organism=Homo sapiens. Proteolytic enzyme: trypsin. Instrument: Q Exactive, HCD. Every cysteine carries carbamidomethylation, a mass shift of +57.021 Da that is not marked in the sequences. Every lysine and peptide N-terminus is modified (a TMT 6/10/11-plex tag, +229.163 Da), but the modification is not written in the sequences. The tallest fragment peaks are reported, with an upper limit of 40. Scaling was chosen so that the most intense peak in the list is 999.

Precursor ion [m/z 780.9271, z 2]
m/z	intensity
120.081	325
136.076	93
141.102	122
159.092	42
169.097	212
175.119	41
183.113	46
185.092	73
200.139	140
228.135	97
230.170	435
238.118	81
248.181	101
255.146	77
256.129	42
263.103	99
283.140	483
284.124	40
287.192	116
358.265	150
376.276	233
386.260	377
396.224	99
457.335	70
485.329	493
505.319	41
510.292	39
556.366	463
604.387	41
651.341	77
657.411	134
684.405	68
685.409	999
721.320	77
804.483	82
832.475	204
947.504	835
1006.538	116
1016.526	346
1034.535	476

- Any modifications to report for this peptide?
  No modification to report.

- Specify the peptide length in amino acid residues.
  The peptide has 13 residues.

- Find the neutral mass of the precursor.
  Neutral mass: 1559.840 Da; formula: (m/z − 1.00728) × 2.

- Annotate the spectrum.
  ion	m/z
b1 +G	287.192
b2 +V	386.260
b3 +V	485.329
b4 +A	556.366
b5 +E	685.409
b6 +F	832.475
b7 +D	947.504
b8 +S	1034.535
y5-NH3	510.292
b8-H2O	1016.526
a2	358.265
a3	457.335
a5	657.411
a6	804.483
a8	1006.538
int(PA-CO)	141.102
int(PA)	169.097
int(SP)	185.092
int(NL-CO)	200.139
int(NL)	228.135
int(SPA-H2O)	238.118
int(SPA)	256.129
int(FD)	263.103
int(PAN)	283.140
int(PANL)	396.224
immonium F	120.081
tag ion	230.170

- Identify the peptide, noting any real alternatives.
  GVVAEFDSPANLI [near certain]